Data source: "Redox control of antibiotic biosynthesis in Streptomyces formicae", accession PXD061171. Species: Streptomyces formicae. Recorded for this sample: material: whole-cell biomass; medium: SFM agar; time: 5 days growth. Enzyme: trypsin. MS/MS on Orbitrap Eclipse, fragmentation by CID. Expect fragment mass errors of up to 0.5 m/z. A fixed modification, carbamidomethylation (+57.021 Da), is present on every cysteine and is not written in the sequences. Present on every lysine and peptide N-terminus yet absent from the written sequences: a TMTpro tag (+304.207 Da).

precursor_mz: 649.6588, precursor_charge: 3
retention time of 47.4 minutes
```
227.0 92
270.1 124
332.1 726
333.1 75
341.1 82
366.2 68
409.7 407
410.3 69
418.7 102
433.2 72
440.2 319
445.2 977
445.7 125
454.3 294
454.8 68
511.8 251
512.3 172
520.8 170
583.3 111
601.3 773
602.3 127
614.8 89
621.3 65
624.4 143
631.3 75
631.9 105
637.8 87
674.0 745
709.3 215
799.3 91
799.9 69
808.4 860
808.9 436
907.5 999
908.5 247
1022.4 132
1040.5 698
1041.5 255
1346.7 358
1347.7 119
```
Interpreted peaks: y3 +PES 332.1 | y4 +T 433.2 | y6 +PA 601.3 | y11 1040.5 | b3 +QTS 621.3 | b5(2+) +QS 418.7 | b6 +A 907.5 | b6(2+) 454.3 | b10(2+) 624.4 | b11 +V 1346.7 | b11(2+) 674.0 | b14(2+) +PAT 808.4 | y6-H2O 583.3 | y11-H2O 1022.4 | b14-H2O(2+) 799.3 | y6 M+1 602.3 | b6 M+1 908.5 | y11 M+1 1041.5 | b11 M+1 1347.7
Matches:
* QTSQSAPGGEVPATPES (prob. 90%)
Mods: only the fixed ones; Molecular formula: C75[13C]7H132N20[15N]2O32; Monoisotopic mass: 1945.9554 Da; Intensity explained: 63%; From protein: Transcriptional regulator, MarR family (KY5_5098c, A0A291QF24); Taxon: Streptomyces formicae; Order taken from the database: Q1-S3, Q4-S5, P7-E10, P12-A13, P15-S17